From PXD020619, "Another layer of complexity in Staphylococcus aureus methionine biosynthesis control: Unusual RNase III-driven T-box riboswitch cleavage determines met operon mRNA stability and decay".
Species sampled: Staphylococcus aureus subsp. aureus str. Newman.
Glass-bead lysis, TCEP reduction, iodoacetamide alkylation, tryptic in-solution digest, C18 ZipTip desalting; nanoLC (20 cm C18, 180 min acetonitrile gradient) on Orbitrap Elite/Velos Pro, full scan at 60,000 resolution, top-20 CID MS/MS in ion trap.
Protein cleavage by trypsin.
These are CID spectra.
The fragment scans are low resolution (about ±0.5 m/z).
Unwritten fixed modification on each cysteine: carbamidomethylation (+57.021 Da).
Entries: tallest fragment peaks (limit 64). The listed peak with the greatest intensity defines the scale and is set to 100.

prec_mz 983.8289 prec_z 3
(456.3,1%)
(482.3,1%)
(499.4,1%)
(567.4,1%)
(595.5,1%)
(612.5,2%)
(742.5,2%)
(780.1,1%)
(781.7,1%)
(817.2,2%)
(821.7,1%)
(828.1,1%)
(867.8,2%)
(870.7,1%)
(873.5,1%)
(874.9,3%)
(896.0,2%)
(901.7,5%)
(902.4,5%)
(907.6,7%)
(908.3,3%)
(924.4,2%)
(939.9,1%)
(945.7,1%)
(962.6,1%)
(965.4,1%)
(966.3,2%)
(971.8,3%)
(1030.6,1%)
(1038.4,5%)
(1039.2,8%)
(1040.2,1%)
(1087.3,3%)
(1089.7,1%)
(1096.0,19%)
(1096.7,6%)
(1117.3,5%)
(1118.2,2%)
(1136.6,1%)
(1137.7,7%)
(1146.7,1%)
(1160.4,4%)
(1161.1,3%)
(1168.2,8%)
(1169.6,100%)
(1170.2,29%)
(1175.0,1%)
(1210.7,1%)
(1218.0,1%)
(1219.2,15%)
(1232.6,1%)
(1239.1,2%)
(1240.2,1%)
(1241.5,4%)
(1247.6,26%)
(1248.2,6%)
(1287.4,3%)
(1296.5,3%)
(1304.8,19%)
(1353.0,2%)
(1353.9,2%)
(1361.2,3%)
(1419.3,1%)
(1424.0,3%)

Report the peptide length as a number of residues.
It contains 26 residues.

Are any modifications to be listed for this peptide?
Yes, a heavy SILAC label on K17 and a heavy SILAC label on K26.

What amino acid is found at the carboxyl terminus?
It is lysine (K).

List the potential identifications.
IDLNGVFNDNVDATTSK(+8.01)PFFLEFMAK(+8.01)
Confidence in the match: near certain, 99%

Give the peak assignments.
| m/z | ion |
|---|---|
| 612.5 | b6 |
| 874.9 | y15^2 |
| 1039.2 | y18^2 |
| 1096.0 | y19^2 |
| 1137.7 | y9 |
| 1169.6 | y20^2 |
| 1219.2 | y21^2 |
| 1247.6 | y22^2 |
| 1304.8 | y23^2 |
| 1361.2 | y24^2 |

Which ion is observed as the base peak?
The peak at m/z 1169.6 is the ion y20^2, which here means the last 20 residues (FNDNVDATTSKPFFLEFMAK), charge 2+.

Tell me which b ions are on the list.
b6.

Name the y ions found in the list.
y9, y15, y18, y19, y20, y21, y22, y23 and y24.

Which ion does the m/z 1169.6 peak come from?
That peak, m/z 1169.6, is y20^2: the last 20 residues (FNDNVDATTSKPFFLEFMAK), charge 2+.